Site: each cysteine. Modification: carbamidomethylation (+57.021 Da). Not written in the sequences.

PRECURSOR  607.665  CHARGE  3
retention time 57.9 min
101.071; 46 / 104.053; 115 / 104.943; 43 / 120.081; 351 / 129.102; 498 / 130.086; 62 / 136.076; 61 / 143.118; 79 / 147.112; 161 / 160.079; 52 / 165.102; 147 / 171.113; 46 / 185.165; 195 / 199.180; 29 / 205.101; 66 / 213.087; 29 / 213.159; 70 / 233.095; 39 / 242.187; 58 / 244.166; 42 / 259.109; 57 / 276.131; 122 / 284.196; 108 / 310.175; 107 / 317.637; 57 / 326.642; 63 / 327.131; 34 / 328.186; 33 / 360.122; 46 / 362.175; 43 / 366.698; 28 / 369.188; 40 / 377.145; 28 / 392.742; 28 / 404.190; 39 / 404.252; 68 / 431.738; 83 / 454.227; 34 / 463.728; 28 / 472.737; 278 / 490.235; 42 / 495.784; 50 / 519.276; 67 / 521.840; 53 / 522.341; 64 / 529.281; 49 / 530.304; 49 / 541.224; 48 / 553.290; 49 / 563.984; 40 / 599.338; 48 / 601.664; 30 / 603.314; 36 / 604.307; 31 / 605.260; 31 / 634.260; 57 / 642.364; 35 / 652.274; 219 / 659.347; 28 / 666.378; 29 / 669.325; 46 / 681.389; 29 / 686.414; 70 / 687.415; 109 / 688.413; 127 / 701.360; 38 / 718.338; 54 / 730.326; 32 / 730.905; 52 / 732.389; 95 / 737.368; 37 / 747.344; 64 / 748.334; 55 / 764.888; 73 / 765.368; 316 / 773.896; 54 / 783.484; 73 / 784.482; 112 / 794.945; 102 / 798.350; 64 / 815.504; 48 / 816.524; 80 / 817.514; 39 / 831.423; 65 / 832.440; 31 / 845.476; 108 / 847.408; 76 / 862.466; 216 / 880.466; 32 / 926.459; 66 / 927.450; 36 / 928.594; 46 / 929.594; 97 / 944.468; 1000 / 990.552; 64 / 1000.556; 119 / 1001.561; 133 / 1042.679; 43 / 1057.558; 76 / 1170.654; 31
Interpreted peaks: 104.053 imm. M, 129.102 y(1)-H2O, 130.086 y(1)-NH3, 136.076 imm. Y, 147.112 y(1), 205.101 a(2), 233.095 b(2), 310.175 y(2), 431.738 y(7)++, 490.235 b(4), 495.784 y(8)++, 530.304 y(13)+++, 563.984 y(14)+++, 601.664 prec-H2O+++, 605.260 b(5), 666.378 y(11)++, 718.338 b(6), 730.905 y(12)++, 794.945 y(13)++, 831.423 b(7), 845.476 y(14)++, 862.466 y(7), 990.552 y(8)
Candidate: MTKEDIIKPENLVYK, 99%
Theoretical neutral mass: 1819.9754 Da
Share of listed intensity explained: 25%
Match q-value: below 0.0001
Observed mass: 1819.973 Da
Residues whose order the peaks leave open: P9-V13
Probable co-eluting peptide: FQQTM(+15.99)ILPDNVDKEK (3+), giving 404.190 b(3), 404.252 y(3), 519.276 y(4), 652.274 b(5), 732.389 y(6), 944.468 y(8), 1057.558 y(9)

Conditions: Proteolysis was carried out with trypsin. Instrument used: Orbitrap Exploris 480. Fragmentation used: HCD.